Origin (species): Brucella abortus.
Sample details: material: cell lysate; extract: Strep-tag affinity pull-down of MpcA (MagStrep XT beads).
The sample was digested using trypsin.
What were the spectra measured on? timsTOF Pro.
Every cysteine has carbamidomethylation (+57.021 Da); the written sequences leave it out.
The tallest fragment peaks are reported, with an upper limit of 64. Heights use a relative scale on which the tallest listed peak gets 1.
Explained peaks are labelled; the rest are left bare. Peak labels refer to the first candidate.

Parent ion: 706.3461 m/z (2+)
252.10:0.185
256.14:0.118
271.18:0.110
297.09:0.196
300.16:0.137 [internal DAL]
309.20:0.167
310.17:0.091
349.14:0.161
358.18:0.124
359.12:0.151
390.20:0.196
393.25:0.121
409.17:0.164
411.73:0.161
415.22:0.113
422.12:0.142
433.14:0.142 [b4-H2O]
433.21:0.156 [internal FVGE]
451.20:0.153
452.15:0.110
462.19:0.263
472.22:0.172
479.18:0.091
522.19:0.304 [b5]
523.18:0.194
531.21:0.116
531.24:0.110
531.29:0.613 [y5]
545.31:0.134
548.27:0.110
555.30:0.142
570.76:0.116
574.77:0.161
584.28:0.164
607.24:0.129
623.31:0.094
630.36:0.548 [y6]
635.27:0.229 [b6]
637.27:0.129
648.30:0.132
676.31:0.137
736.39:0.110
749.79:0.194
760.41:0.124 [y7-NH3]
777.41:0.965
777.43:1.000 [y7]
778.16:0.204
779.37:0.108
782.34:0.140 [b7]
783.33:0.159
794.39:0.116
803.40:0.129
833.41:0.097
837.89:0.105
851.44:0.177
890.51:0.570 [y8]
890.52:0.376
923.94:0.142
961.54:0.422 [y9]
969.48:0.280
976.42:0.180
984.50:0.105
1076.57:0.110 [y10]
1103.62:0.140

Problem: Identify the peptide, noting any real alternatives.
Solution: GDYDALFVGEAVR
Confidence: confident, 99%

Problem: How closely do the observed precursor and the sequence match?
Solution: The mass error is -0.2 ppm, as the calculated m/z is 706.3462.

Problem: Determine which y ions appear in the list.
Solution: y5, y6, y7, y8, y9 and y10.